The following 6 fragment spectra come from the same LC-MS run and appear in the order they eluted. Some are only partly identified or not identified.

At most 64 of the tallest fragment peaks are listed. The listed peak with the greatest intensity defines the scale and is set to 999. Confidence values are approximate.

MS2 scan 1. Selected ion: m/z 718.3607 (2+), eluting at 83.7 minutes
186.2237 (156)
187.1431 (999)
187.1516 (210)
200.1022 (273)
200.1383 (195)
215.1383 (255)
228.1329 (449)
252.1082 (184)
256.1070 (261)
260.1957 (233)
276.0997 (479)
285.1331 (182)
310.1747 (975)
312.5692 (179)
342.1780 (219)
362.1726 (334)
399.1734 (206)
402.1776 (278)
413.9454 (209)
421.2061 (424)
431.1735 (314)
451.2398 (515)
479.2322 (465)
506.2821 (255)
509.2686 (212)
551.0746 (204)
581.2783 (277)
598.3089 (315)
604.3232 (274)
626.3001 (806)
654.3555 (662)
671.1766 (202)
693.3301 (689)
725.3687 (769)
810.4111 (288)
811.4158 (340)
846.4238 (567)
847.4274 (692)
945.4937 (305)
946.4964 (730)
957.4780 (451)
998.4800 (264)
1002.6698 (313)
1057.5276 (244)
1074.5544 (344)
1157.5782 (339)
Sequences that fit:
- LNNHFVW[Oxidation]AQYK	strong, 90%
Share of listed intensity explained: 39%
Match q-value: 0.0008
From protein: Uncharacterized protein (CT1804, Q8KBI3)
Position in protein: 330-340
Protein's organism: Chlorobaculum tepidum
Order taken from the database: L1-N2, Y10-K11
Assignments:
200.14  a2
228.13  b2
310.17  y2
342.18  b3
399.17  NHF internal
402.18  W[Oxidation]AQ internal
421.21  y3-NH3
451.24  a4
479.23  b4
509.27  y4
598.31  a5
626.30  b5
725.37  b6
810.41  y6
957.48  y7
998.48  b8

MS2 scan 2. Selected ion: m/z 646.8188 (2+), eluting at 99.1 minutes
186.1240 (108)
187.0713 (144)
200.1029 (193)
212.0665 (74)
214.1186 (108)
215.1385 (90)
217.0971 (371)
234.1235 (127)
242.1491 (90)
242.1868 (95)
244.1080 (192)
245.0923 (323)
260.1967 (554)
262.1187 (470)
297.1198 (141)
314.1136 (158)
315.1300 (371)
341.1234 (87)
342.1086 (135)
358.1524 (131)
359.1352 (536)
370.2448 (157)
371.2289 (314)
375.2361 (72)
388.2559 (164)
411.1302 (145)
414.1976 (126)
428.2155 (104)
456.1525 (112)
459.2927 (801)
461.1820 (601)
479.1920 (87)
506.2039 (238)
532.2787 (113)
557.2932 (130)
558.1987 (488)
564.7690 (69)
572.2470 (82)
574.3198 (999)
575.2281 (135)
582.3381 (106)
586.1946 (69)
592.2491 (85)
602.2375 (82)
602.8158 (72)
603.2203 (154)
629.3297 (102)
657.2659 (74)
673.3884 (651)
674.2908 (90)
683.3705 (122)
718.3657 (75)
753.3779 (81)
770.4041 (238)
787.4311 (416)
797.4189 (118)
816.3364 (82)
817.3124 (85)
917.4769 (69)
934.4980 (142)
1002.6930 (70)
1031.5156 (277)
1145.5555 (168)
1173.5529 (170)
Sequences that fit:
- FNN[Ammonia-loss]FNVDAQLK	moderate, 75%
Assignments:
186.12  NV-CO internal
187.07  DA internal
200.10  AQ internal
212.07  NN[Ammonia-loss] internal
214.12  NV internal
234.12  a2
242.15  QL internal
242.19  y2-H2O
244.11  b2-H2O
245.09  b2-NH3
260.20  y2
262.12  b2
315.13  DAQ internal
341.12  b3-H2O
342.11  b3-NH3
359.14  b3
370.24  y3-H2O
371.23  y3-NH3
388.26  y3
414.20  VDAQ internal
428.22  DAQL internal
459.29  y4
506.20  b4
557.29  y5-NH3
564.77  y10-NH3++
574.32  y5
602.24  b5-H2O
603.22  b5-NH3
673.39  y6
770.40  y7-NH3
787.43  y7
816.34  b7-H2O
817.31  b7-NH3
917.48  y8-NH3
934.50  y8
1031.52  y9
1145.56  y10

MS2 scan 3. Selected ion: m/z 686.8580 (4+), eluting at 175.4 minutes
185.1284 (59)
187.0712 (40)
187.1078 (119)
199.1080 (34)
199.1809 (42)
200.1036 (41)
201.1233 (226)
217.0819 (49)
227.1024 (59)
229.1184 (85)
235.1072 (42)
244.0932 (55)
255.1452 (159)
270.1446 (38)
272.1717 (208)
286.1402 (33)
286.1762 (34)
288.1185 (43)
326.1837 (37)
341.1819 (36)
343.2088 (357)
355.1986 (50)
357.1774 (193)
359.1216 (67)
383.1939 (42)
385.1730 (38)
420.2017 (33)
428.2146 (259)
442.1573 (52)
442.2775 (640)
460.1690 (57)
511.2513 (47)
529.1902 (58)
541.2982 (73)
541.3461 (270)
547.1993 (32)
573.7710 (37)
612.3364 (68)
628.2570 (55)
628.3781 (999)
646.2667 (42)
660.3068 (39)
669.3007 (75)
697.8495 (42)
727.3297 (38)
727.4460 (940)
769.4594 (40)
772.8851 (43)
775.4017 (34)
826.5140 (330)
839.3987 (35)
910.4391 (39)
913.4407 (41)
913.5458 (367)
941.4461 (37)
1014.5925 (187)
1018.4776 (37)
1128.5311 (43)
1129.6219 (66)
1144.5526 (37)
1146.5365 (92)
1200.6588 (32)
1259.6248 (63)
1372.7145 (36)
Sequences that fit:
- DLQAIAPEGVQILGDADTSVVSVVAPR, carrying an aluminium ion in place of three protons (+23.958 Da) at an undetermined site	strong, 90%
From protein: Large ribosomal subunit protein bL25 (rplY, Q8KCQ1)
Position in protein: 159-185
Protein's organism: Chlorobaculum tepidum
Assignments:
185.13  AI internal
187.07  DA internal
187.11  SV internal
200.10  QA internal
201.12  a2
217.08  DT internal
229.12  b2
244.09  GDA internal
255.15  y2-NH3
272.17  y2
286.14  LGD internal
286.18  SVV internal
288.12  ADT internal
326.18  y3-NH3
343.21  y3
357.18  b3
359.12  GDAD internal
428.21  b4
442.28  y4
541.30  b5
541.35  y5
612.34  b6
628.38  y6
727.45  y7
826.51  y8
913.55  y9
1014.59  y10
1018.48  b10
1128.53  b11-H2O
1129.62  y11
1146.54  b11
1200.66  y12
1259.62  b12
1372.71  b13

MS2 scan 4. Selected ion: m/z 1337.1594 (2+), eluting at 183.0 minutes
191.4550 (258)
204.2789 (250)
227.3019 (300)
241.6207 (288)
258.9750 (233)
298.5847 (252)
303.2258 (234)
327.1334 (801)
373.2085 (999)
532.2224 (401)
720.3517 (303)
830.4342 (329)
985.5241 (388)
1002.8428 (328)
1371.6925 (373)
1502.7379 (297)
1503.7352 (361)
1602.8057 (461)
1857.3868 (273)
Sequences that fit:
- YYITSDDLVVMASEVGVLDIDPEK with an M+2 precursor	weak, 60%
Assignments:
327.13  b2
373.21  y3
985.52  y9
1371.69  y13
1502.74  y14
1503.74  y14 13C

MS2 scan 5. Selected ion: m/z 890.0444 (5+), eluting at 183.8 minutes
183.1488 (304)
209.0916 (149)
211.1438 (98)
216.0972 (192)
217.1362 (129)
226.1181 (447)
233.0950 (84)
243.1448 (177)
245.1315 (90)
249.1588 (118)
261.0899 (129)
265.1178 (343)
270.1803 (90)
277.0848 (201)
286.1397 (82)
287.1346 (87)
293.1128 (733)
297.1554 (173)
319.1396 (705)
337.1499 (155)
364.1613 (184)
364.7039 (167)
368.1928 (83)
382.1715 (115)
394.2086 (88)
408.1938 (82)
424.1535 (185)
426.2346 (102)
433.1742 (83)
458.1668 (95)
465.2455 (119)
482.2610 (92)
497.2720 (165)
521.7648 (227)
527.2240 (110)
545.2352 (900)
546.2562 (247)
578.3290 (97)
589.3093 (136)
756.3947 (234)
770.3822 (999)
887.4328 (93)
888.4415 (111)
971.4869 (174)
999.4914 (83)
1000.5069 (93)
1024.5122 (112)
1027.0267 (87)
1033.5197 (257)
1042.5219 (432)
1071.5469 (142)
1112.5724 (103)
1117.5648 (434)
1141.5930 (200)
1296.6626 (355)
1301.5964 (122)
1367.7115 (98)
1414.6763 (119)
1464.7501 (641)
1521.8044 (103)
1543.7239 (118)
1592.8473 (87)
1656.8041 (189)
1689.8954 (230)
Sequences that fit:
- LGVEM[Oxidation]PISQAVYEMLYENKPAPQAILELMERDPKPEHY with an M+1 precursor	strong, 85%
Share of listed intensity explained: 76%
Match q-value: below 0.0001
From protein: Glycerol-3-phosphate dehydrogenase [NAD(P)+] (gpsA, Q8KG76)
Position in protein: 296-333
Protein's organism: Chlorobaculum tepidum
Order taken from the database: L1-V3, E4-M5, P6-I7, S8-Q9, Y12-K19, P20-A21, P22-I25, M29-D32, P33-K34, P35-E36, H37-Y38
Assignments:
183.15  PI-CO internal
211.14  PI internal
216.10  SQ internal
217.14  ML-CO internal
226.12  PQ internal
233.10  EM-CO internal
243.14  NK internal
245.13  ML internal
261.09  EM internal
265.12  YE-CO internal
270.18  b3
277.08  EM[Oxidation] internal
286.14  GVE internal
287.13  SQA internal
293.11  YE internal
297.16  APQ internal
319.14  y2
364.16  PEH internal
368.19  APQA internal
394.21  PAPQ internal
408.19  MLY internal
424.15  YEM internal
426.23  PISQ internal
433.17  GVEM[Oxidation] internal
465.25  PAPQA internal
482.26  b5-CH4SO
497.27  PISQA internal
527.22  y4-H2O
545.24  y4
546.26  b5
578.33  PAPQAI internal
589.31  PKPEH internal
756.39  b7
770.38  y6
971.49  b9
1024.51  b10-H2O
1033.52  y17++
1042.52  b10
1117.56  y19++
1141.59  b11
1301.60  y10
1414.68  y11
1543.72  y12
1656.80  y13

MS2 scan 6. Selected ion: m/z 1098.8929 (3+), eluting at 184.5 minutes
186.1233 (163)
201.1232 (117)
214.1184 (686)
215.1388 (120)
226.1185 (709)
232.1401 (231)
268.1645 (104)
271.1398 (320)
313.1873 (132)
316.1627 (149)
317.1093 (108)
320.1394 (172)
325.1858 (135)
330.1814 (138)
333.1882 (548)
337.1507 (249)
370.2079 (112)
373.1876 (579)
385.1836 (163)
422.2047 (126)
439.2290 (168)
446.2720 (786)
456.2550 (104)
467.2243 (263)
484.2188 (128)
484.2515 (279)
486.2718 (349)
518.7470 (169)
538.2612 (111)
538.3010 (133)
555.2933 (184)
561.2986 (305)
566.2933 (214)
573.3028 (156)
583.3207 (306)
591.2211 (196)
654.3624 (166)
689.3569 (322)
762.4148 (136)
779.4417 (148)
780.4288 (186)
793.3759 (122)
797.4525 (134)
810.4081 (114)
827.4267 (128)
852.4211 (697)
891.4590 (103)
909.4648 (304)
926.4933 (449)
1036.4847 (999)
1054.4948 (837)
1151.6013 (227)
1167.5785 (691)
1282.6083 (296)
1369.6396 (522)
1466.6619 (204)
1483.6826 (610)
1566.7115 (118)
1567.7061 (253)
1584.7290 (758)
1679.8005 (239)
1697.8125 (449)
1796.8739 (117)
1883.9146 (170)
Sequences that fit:
- VNVGNVTLEPQFLSVLTNSDIW[Oxidation]YQDITGR	strong, 90%
Share of listed intensity explained: 86%
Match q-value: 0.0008
From protein: Uncharacterized protein (CT1804, Q8KBI3)
Position in protein: 220-248
Protein's organism: Chlorobaculum tepidum
Order taken from the database: V1-N2, T7-L8, P10-Q11, F12-L13, G28-R29
Assignments:
186.12  a2
201.12  VT internal
214.12  b2
215.14  TL internal
226.12  PQ internal
232.14  y2
271.14  NVG internal
313.19  b3
316.16  y3-NH3
317.11  NSD internal
333.19  y3
370.21  b4
373.19  PQF internal
385.18  NVGN internal
446.27  y4
456.26  a5
467.22  b5-NH3
484.25  b5
486.27  PQFL internal
518.75  y8-H2O++
561.30  y5
566.29  b6-NH3
573.30  PQFLS internal
583.32  b6
689.36  y6
779.44  b8-H2O
780.43  b8-NH3
797.45  b8
852.42  y7
909.46  b9-NH3
926.49  b9
1036.48  y8-H2O
1054.49  y8
1151.60  b11
1167.58  y9
1282.61  y10
1369.64  y11
1466.66  y12-NH3
1483.68  y12
1566.71  y13-H2O
1567.71  y13-NH3
1584.73  y13
1679.80  y14-H2O
1697.81  y14
1796.87  y15
1883.91  y16

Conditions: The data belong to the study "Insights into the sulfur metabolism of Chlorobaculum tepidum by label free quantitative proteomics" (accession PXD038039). Sampled organism(s): Chlorobaculum tepidum TLS. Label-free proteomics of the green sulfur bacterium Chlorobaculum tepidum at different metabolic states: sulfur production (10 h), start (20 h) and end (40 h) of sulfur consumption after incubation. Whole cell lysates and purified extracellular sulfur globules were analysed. Protein digestion was performed with trypsin. Fragmentation was carried out by HCD.